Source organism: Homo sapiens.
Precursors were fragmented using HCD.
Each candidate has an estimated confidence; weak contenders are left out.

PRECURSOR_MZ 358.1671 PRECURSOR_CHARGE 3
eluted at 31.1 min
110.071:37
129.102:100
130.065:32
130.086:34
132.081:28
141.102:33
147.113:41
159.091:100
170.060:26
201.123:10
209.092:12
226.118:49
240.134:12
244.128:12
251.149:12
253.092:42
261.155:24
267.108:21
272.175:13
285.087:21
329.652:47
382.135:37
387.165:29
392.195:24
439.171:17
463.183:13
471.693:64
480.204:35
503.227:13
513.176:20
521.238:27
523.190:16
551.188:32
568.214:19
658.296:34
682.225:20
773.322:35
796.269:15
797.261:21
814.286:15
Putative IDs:
#1 LWDHEMNK, probability 0.99
Theoretical neutral mass: 1071.4808 Da
Precursor error: -1.2 ppm
From protein: Exostosin-2 (EXT2, Q93063)
Position in protein: 572-579
Residues whose order the peaks leave open: none
Labelled peaks: 159.09 imm W, 129.10 y1-H2O, 471.69 y7-NH3²⁺, 329.65 y5²⁺, 253.09 int. DH, 147.11 y1, 382.14 int. DHE, 110.07 imm H, 773.32 y6, 480.20 y7²⁺, 130.09 y1-NH3, 658.30 y5, 387.17 y6²⁺, 521.24 y4, 392.20 y3, 261.16 y2, 267.11 int. HE, 513.18 int. DHEM, 568.21 int. WDHE, 439.17 int. WDH, 272.18 a2, 503.23 y4-H2O, 244.13 y2-NH3